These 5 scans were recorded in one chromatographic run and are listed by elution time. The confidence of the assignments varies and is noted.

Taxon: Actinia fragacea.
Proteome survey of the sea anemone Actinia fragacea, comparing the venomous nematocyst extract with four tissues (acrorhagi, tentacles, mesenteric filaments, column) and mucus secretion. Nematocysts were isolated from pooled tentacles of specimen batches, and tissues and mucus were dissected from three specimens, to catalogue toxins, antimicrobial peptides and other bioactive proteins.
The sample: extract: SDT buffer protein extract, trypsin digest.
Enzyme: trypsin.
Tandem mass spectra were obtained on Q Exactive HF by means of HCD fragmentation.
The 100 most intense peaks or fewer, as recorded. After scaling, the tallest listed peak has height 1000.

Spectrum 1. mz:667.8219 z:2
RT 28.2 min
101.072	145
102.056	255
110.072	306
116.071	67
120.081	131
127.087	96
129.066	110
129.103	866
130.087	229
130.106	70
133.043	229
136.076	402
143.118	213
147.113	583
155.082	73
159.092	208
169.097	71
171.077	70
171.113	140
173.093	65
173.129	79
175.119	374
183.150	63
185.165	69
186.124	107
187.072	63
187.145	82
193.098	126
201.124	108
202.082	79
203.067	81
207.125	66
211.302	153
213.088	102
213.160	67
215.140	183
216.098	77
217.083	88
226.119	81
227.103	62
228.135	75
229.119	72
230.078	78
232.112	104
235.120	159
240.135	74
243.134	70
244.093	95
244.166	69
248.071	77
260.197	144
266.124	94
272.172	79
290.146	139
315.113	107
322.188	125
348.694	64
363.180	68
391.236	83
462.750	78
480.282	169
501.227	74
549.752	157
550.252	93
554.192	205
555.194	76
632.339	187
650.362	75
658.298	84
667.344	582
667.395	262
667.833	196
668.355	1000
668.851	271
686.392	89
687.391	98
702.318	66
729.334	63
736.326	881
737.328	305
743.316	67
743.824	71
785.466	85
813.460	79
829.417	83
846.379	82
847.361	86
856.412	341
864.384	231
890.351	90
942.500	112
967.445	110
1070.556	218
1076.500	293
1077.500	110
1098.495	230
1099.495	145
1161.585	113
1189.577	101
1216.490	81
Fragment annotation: no assignments
First choice: not identified
Observed mass: 1333.629 Da

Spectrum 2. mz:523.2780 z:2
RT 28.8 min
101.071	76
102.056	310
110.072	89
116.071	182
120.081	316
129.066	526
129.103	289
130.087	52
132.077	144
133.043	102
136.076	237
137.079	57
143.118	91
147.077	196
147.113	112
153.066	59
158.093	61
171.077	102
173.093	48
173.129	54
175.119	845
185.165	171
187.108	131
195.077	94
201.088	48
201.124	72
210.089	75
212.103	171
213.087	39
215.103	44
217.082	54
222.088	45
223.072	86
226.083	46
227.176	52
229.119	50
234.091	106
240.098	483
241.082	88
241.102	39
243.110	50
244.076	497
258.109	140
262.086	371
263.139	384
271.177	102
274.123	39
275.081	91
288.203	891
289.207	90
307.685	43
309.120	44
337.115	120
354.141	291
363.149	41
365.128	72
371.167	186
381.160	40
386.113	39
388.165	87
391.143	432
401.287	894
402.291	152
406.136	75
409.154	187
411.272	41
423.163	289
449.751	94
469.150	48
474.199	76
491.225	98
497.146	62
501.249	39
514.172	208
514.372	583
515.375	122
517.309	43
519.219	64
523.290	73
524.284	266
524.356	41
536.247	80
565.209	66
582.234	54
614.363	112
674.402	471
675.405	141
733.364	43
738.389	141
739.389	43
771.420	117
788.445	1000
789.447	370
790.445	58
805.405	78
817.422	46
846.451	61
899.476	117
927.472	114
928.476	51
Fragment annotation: 175.12 y1 +R; 288.20 y2 +I; 401.29 y3 +I; 514.37 y4 +L; 674.40 y5 +C[Carbamidomethyl]; 788.45 y6 +N; 258.11 b2 +EQ; 158.09 y1-NH3; 271.18 y2-NH3; 771.42 y6-NH3; 899.48 y7-NH3; 240.10 b2-H2O; 241.08 b2-NH3; 354.14 b3-H2O; 514.17 b4-H2O; 102.06 a1; 227.18 int. LI; 243.11 int. QN; 274.12 int. C[Carbamidomethyl]L; 275.08 int. NC[Carbamidomethyl]; 388.17 int. NC[Carbamidomethyl]L; 501.25 int. NC[Carbamidomethyl]LI; 101.07 imm. Q; 133.04 imm. C(cam); 241.10 b2-H2O 13C; 289.21 y2 13C; 402.29 y3 13C; 515.38 y4 13C; 675.41 y5 13C; 789.45 y6 13C; 790.45 y6 13C2
First choice: EQNC[Carbamidomethyl]LIIR
ID confidence: 0.95
Formula: C43H76N14O14S
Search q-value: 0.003
Observed mass: 1044.541 Da
Residues whose order the peaks leave open: E1-Q2

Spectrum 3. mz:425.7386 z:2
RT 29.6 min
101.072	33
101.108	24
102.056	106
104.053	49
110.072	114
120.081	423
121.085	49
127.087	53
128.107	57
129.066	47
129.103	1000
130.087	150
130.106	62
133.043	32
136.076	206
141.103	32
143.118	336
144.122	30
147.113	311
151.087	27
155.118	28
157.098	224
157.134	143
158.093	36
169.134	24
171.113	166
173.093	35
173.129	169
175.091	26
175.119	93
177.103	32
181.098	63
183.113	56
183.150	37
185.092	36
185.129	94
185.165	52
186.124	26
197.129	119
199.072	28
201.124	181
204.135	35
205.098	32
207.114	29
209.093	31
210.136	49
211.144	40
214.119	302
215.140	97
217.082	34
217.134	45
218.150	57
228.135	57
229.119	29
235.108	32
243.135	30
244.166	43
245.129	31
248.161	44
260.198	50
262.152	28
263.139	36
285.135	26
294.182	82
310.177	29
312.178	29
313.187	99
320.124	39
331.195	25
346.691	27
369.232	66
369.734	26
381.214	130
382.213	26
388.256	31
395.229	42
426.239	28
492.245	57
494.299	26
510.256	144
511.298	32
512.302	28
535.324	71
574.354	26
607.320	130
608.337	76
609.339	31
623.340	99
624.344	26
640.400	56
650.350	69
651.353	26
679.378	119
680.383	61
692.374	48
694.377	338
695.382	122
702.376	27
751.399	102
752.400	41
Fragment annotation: 147.11 y1 +K; 218.15 y2 +A; 388.26 y4 +GL; 535.32 y5 +F; 650.35 y6 +D; 751.40 y7 +T; 201.12 b2 +VT; 129.10 y1-H2O; 130.09 y1-NH3; 183.11 b2-H2O; 173.13 a2; 101.11 imm. K; 120.08 imm. F; 121.09 imm. F 13C; 130.11 y1-H2O 13C; 651.35 y6 13C; 752.40 y7 13C
First choice: VTDFGLAK
ID confidence: 0.90
Formula: C39H63N9O12
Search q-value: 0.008
Observed mass: 849.463 Da
Residues whose order the peaks leave open: G5-L6

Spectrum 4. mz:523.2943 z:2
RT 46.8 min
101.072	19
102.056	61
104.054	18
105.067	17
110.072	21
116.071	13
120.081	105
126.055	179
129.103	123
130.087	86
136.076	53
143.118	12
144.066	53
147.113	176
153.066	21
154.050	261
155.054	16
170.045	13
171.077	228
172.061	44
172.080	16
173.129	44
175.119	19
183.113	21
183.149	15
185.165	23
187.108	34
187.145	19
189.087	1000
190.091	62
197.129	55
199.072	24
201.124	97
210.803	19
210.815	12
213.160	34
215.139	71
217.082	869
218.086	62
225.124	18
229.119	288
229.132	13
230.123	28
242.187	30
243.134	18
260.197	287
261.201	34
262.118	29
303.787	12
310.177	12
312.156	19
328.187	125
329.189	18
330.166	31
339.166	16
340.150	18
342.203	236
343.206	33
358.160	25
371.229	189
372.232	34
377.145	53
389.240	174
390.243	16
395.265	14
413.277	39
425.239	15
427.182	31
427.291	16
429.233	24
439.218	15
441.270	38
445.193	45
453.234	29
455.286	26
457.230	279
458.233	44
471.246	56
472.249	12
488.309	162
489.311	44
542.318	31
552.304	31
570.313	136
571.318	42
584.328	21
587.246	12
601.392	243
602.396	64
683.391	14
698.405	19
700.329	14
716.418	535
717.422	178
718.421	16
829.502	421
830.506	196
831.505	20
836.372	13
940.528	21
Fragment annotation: 147.11 y1 +K; 260.20 y2 +I; 389.24 y3 +E; 488.31 y4 +V; 601.39 y5 +L; 716.42 y6 +D; 829.50 y7 +I; 217.08 b2 +SE; 330.17 b3 +I; 445.19 b4 +D; 129.10 y1-H2O; 130.09 y1-NH3; 242.19 y2-H2O; 371.23 y3-H2O; 698.41 y6-H2O; 940.53 y8-H2O; 199.07 b2-H2O; 312.16 b3-H2O; 427.18 b4-H2O; 189.09 a2; 185.17 int. LV-CO; 201.12 int. ID-CO; 213.16 int. LV; 215.14 int. EI-CO; 225.12 int. EI-H2O; 229.12 int. ID; 243.13 int. EI; 328.19 int. DLV; 340.15 int. EID-H2O; 342.20 int. IDL; 358.16 int. EID; 441.27 int. IDLV; 455.29 int. LVEI; 457.23 int. DLVE; 471.25 int. EIDL; 102.06 imm. E; 190.09 a2 13C; 218.09 b2 13C; 230.12 int. ID 13C; 261.20 y2 13C; 329.19 int. DLV 13C; 343.21 int. IDL 13C; 372.23 y3-H2O 13C; 390.24 y3 13C; 458.23 int. DLVE 13C; 472.25 int. EIDL 13C; 489.31 y4 13C; 602.40 y5 13C; 717.42 y6 13C; 718.42 y6 13C2; 830.51 y7 13C; 831.51 y7 13C2
First choice: SEIDLVEIK
ID confidence: 0.99
Formula: C46H80N10O17
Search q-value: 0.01
Observed mass: 1044.574 Da
Residues whose order the peaks leave open: S1-E2

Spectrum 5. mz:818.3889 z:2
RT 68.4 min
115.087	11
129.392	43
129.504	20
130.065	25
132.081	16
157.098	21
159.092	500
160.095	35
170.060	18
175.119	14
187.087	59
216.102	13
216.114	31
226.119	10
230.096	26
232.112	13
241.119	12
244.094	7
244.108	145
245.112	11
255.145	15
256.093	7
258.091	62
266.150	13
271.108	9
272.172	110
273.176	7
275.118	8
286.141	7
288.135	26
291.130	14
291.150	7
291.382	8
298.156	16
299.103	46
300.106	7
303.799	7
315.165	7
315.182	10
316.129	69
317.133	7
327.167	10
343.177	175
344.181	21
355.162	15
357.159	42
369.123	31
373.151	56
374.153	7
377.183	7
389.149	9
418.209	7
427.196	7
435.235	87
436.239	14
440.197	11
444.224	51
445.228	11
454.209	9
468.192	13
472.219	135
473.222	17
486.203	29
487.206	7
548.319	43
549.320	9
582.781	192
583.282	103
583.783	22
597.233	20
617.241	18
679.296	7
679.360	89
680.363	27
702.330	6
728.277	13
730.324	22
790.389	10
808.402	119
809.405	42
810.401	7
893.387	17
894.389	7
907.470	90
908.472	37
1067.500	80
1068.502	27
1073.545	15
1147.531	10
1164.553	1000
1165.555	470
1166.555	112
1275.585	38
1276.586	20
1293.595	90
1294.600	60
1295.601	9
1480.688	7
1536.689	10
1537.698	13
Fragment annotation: no assignments
First choice: no confident match
Observed mass: 1634.763 Da